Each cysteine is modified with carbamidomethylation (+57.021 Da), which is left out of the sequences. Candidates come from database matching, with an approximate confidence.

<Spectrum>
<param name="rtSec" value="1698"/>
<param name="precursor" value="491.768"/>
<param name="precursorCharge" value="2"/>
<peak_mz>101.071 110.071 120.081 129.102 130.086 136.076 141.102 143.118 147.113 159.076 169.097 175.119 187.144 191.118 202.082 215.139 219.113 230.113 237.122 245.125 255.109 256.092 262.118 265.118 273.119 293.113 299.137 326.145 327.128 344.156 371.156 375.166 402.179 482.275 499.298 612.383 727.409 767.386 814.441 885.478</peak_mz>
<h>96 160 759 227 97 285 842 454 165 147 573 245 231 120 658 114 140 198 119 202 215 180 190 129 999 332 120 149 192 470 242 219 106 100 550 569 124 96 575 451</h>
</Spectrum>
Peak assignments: 141.10 is a(2), 814.44 is y(7), 169.10 is b(2), 612.38 is y(5), 499.30 is y(4), 885.48 is y(8), 175.12 is y(1), 371.16 is b(4), 727.41 is y(6), 482.28 is y(4)-NH3, 101.07 is imm Q
Plausible peptides:
1) PASDLPQVR (confidence 99%)
Formula: C42H71N13O14 | Intensity explained: 37% | Cleavages seen: 6 of 8 | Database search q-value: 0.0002 | Protein: Unconventional myosin-Id (MYO1D, O94832) | Order not fixed by the main ion series: P6-V8

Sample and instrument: Biological source: Homo sapiens. Experimental condition: strain: HEK293T; material: cell lysate; extract: anti-FLAG immunoprecipitate, 3×FLAG peptide eluate; time: 48 h after transfection. Digest: trypsin. Precursors were fragmented using HCD; instrument: Q Exactive HF.